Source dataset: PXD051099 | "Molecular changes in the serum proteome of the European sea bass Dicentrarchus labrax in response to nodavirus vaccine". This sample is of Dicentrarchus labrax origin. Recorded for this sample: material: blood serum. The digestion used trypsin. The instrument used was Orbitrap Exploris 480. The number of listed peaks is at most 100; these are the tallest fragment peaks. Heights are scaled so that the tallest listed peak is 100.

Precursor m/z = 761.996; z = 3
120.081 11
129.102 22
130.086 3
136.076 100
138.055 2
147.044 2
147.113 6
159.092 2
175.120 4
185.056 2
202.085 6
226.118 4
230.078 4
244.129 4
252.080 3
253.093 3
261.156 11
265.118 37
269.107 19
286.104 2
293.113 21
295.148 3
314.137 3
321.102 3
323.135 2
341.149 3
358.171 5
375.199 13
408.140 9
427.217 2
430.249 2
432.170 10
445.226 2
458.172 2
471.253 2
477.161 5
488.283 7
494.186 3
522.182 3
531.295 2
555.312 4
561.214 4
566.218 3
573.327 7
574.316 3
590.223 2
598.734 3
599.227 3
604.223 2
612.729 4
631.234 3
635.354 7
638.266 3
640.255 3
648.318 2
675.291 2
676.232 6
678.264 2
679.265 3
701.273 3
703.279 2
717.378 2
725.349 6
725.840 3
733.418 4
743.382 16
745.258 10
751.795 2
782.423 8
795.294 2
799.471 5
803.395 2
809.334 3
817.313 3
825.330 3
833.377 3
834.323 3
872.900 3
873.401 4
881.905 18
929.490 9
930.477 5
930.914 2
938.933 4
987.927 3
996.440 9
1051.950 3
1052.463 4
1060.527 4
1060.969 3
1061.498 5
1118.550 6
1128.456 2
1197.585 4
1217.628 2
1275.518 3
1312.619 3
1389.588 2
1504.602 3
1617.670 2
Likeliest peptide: YEDNPTDHDHMFFFLNNK 99%
Mods: none | Formula: C103H138N26O32S | Monoisotopic mass: 2282.9691 Da | Matched intensity: 67% | Neutral mass: 2282.966 Da | Specificity: one end was not made by the enzyme | Order not shown by the fragments: T6-D7
Fragment ions: 136.076 is imm. Y, 265.118 is a2, 129.102 is y1-H2O, 293.113 is b2, 269.107 is int(HM), 881.905 is y14 2+, 375.199 is y3, 120.081 is imm. F, 261.156 is y2, 408.140 is b3, 996.440 is y16 2+, 929.490 is y7, 782.423 is y6, 635.354 is y5, 488.283 is y4, 725.349 is y11 2+, 147.113 is y1, 358.171 is y3-NH3, 873.401 is y14-NH3 2+, 938.933 is y15 2+, 612.729 is b10 2+, 1060.527 is y8, 1052.463 is y17-NH3 2+, 244.129 is y2-NH3, 1197.585 is y9, 230.078 is int(DN), 566.218 is int(PTDHD), 987.927 is y16-NH3 2+, 130.086 is y1-NH3, 825.330 is b13 2+, 1060.969 is y17 2+, 872.900 is y14-H2O 2+, 253.093 is int(DH), 494.186 is a4, 522.182 is b4, 314.137 is int(PTD), 1312.619 is y10, 1051.950 is y17-H2O 2+, 817.313 is b7-H2O, 833.377 is y13 2+, 751.795 is b12 2+, 471.253 is y4-NH3, 703.279 is int(PTDHDH), 678.264 is b11 2+, 604.223 is b10-NH3 2+